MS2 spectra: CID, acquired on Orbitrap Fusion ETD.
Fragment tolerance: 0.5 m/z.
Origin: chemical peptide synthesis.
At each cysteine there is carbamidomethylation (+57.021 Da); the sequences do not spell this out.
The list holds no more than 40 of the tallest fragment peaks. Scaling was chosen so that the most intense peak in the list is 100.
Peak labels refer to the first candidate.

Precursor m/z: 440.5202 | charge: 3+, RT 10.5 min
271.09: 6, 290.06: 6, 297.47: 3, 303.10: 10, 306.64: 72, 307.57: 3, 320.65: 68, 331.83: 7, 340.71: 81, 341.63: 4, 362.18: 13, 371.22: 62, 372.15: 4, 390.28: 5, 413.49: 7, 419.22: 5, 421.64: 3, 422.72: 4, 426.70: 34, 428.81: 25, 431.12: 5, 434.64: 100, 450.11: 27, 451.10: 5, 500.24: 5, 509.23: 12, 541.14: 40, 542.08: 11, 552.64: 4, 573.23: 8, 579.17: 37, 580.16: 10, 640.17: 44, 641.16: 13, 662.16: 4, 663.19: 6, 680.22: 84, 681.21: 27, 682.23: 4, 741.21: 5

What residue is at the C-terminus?
Arginine, symbol R.

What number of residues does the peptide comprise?
Length: 11 residues.

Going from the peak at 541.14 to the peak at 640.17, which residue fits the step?
They sit 99.03 apart, and that matches valine (V) (residue mass 99.07).

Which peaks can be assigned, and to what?
434.64 is prec-H2O+++, 680.22 is y5, 340.71 is y5++, 320.65 is b6++, 371.22 is b7++, 640.17 is b6, 541.14 is b5, 579.17 is y4, 426.70 is b8-H2O++, 450.11 is y3, 681.21 is y5 iso1, 641.16 is b6 iso1, 362.18 is b7-H2O++, 509.23 is b9++, 542.08 is b5 iso1, 303.10 is y2, 580.16 is y4 iso1, 573.23 is b10++, 290.06 is y4++, 663.19 is y5-NH3, 271.09 is b5++, 390.28 is y6++, 451.10 is y3 iso1, 741.21 is b7

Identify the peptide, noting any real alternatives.
HAGCDVTEM[Oxidation]QR
Certainty: almost certain